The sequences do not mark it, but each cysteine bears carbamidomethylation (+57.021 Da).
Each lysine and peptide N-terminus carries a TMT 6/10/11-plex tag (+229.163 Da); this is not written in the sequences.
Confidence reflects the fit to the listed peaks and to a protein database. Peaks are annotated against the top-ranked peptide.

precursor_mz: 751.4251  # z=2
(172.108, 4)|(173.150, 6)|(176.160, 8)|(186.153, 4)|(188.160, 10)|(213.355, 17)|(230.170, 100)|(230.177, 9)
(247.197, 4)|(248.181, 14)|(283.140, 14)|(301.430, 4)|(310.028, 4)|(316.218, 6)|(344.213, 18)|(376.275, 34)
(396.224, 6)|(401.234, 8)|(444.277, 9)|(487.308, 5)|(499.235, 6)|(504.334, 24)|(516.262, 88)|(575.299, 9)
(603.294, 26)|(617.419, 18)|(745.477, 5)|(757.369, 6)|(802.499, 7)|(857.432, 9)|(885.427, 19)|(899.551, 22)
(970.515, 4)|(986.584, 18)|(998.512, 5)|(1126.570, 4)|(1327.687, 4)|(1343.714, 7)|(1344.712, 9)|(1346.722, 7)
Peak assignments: intact tag 230.17; int PGQ 283.14; a(1) 316.22; b(1) 344.21; y(1) 376.28; int PGQL 396.22; b(2) 401.23; y(2)-NH3 487.31; b(3)-NH3 499.24; y(2) 504.33; b(3) 516.26; a(4) 575.30; b(4) 603.29; y(3) 617.42; y(4) 745.48; b(6) 757.37; y(5) 802.50; a(7) 857.43; b(7) 885.43; y(6) 899.55; a(8) 970.52; y(7) 986.58; b(8) 998.51; b(9) 1126.57
Possible peptides:
#1 NGDSPGQLQK (confidence 0.99)
Theoretical neutral mass: 1500.8302 Da | Precursor error: +3.6 ppm | Share of listed intensity explained: 79% | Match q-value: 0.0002 | Taxon: Mus musculus | Measured neutral mass: 1500.836 Da

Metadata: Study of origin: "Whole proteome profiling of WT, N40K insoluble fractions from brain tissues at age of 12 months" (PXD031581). The sample was sourced from Mus musculus. Sample conditions: run type: fraction series; material: hippocampus; time: 12 months of age; extract: RIPA-insoluble fraction (8 M urea, 2% SDS); tmt mix: wild type and N40K transgenic; fraction: 36. The sample was digested using trypsin. Instrument and fragmentation method: Q Exactive HF, HCD.